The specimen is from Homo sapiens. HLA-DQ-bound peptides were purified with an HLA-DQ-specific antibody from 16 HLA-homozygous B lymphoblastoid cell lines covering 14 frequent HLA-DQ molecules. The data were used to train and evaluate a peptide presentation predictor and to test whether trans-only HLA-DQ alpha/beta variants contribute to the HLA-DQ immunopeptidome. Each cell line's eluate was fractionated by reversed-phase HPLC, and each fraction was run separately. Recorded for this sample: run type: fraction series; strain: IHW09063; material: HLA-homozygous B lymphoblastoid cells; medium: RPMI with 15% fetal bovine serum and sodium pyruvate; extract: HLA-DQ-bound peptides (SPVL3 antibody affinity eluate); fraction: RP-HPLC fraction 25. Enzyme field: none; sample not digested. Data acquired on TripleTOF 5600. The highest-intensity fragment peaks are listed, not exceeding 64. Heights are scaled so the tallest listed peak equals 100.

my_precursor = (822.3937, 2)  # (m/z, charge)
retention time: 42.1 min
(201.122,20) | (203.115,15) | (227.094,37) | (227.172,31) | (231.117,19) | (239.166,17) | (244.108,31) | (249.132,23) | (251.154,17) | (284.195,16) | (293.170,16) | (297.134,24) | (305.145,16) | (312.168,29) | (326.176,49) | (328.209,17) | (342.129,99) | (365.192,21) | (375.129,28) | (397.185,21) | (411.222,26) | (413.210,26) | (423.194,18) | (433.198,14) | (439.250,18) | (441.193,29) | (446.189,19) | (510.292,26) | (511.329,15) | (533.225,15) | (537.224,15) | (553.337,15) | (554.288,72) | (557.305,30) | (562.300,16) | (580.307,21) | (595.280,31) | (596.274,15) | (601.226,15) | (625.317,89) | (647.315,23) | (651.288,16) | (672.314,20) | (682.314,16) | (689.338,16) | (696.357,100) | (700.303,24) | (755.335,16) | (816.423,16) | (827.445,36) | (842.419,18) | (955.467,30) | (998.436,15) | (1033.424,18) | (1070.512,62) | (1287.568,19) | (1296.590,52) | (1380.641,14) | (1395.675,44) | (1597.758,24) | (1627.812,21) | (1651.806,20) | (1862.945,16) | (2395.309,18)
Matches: {"DPEVLAAMQDPEVMV": "99%"}
Modified residues: none | Chemical formula: C70H114N16O25S2 | Mass error: +8.9 ppm | Bonds covered: 9 of 14 | Source protein: Hsc70-interacting protein (ST13, P50502) | Location: 319-333
Fragment assignments: y2 = 249.132 | y6 = 689.338 | b3 = 342.129 | b4 = 441.193 | b5 = 554.288 | b6 = 625.317 | b7 = 696.357 | b9 = 955.467 | b10 = 1070.512 | b12 = 1296.590 | b13 = 1395.675 | y2-H2O = 231.117 | b4-H2O = 423.194 | a4 = 413.210 | internal VLA = 284.195 | internal PEV = 326.176 | internal PEVLA = 510.292